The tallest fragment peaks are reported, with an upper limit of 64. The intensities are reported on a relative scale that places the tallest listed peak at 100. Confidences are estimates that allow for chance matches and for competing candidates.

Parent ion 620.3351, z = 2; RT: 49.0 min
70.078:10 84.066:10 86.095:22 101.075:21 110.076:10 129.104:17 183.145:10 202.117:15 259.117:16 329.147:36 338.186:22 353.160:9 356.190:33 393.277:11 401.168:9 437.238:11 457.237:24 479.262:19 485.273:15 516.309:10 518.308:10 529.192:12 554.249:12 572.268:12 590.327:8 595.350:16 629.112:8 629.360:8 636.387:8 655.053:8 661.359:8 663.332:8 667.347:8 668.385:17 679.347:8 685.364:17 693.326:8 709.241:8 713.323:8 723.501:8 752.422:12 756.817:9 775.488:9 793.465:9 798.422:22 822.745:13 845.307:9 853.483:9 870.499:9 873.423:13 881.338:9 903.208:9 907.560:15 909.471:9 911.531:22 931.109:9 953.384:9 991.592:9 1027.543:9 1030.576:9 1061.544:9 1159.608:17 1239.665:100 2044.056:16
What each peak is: 356.190 [y3], 457.237 [y4], 572.268 [y5], 685.364 [y6], 798.422 [y7], 911.531 [y8], 329.147 [b3], 668.385 [b6], 338.186 [y3-H2O], 554.249 [y5-H2O], 667.347 [y6-H2O], 86.095 [L/I immonium]
Peptide call: AEQLLLDTHSL, secure, 99%
PTMs: none; Formula: C54H90N14O19; Calculated monoisotopic mass: 1238.6507 Da; Mass error: +4.0 ppm; Backbone bonds with an ion: 6 of 10

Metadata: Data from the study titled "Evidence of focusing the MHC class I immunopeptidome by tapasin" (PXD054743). Derived from Homo sapiens. The sample: strain: LCL 721.220; material: B-lymphoblast cell line; genotype: HLA-B*44:05 with tapasin; extract: MHC class I immunoaffinity purified peptides, acid eluted; fraction: 2. A protease was not used on the sample before the peptides were measured. Mass spectrometer: TripleTOF 5600.